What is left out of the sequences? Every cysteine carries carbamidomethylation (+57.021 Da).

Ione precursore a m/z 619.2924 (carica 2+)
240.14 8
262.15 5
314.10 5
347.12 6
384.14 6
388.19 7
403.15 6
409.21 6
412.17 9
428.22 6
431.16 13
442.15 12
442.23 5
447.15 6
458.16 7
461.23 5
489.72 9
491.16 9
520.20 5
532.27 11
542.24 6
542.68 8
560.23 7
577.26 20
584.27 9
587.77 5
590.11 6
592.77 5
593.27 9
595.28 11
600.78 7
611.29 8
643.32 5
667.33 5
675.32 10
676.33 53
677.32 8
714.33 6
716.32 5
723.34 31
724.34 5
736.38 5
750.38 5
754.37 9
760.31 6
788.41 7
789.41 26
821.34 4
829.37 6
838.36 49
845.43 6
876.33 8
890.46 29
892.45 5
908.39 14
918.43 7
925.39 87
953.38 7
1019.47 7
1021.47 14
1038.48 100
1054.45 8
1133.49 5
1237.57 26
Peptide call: AQISDQADFSR
Reliability: 0.99
PTMs: none; Formula: C51H80N16O20; Calculated mass: 1236.5735 Da; Intensity explained: 47%; Measured neutral mass: 1236.570 Da
What each peak is: {"y9": 1038.48, "y8": 925.39, "y7": 838.36, "y6": 723.34, "p": 1237.57, "y5-H2O": 577.26, "y9-NH3": 1021.47, "y8-NH3": 908.39, "y5": 595.28, "y3": 409.21, "b7": 714.33, "b8": 829.37, "y2": 262.15, "y7-NH3": 821.34}

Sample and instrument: Protease for the digest: trypsin. For these measurements the instrument was timsTOF Pro.